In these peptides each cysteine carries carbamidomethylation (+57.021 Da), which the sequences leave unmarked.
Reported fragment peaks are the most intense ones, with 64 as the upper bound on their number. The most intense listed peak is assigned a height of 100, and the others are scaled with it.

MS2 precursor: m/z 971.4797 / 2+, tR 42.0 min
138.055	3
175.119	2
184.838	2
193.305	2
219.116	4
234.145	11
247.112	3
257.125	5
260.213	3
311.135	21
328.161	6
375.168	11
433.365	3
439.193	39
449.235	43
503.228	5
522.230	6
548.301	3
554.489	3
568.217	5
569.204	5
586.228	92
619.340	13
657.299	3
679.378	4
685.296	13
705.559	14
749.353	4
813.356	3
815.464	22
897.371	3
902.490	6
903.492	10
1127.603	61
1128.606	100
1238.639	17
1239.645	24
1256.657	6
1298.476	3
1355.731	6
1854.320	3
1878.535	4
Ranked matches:
1. QAQQMVQ(deam)PQSPVAVSQSK, probability 85%
2. QAQQMVQPQ(deam)SPVAVSQSK, probability 5%
The fragments leave the site open.
Modifications: deamidation on Q7; Chemical formula: C81H136N24O29S; Theoretical neutral mass: 1940.9626 Da; Mass error: -9.1 ppm; Intensity explained: 47%; Bonds covered: 10 of 17; Source protein: Fibronectin (FN1, P02751); Location: 32-49; Protein's organism: Homo sapiens; Residues whose order the peaks leave open: Q1-Q3, Q4-M5, P8-Q9, P11-V12, S15-Q16, S17-K18
Marked peaks for the leading candidate: 234.145 = y2 | 449.235 = y4 | 548.301 = y5 | 619.340 = y6 | 815.464 = y8 | 902.490 = y9 | 1127.603 = y11 | 1256.657 = y12 | 1355.731 = y13 | 328.161 = b3 | 1238.639 = y12-H2O | 311.135 = b3-NH3 | 439.193 = b4-NH3 | 257.125 = int QQ | 1239.645 = y12-H2O M+1

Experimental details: Species of origin: Homo sapiens. Proteins were cut into peptides with trypsin. Fragment ions were generated by HCD.